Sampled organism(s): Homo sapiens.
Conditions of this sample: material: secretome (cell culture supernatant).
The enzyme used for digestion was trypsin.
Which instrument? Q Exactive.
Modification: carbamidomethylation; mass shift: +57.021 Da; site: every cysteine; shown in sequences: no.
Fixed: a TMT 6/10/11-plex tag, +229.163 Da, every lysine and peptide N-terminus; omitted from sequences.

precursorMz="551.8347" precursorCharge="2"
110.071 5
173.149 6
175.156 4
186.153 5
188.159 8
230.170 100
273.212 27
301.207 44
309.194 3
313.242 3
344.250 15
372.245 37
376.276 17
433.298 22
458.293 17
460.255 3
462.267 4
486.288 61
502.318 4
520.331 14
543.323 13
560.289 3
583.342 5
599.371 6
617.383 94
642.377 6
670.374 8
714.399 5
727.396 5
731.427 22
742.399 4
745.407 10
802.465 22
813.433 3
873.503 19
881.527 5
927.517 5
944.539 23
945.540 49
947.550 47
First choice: AANPSGK, 99%
Mods: only the fixed ones; Chemical formula: C42[13C]8H85N11[15N]2O14; Calculated mass: 1101.6548 Da; Share of listed intensity explained: 73%; Source protein: Death-inducer obliterator 1 (DIDO1, Q9BTC0); Protein positions: 373-379; Stretches of unproven order: none
Peak annotations:
* 230.170 = intact tag
* 273.212 = a1
* 301.207 = b1
* 309.194 = y4(2+)
* 344.250 = a2
* 372.245 = b2
* 376.276 = y1
* 433.298 = y2
* 458.293 = a3
* 486.288 = b3
* 502.318 = y3-H2O
* 520.331 = y3
* 543.323 = parent-NH3(2+)
* 583.342 = b4
* 599.371 = y4-H2O
* 617.383 = y4
* 642.377 = a5
* 670.374 = b5
* 714.399 = y5-NH3
* 727.396 = b6
* 731.427 = y5
* 802.465 = y6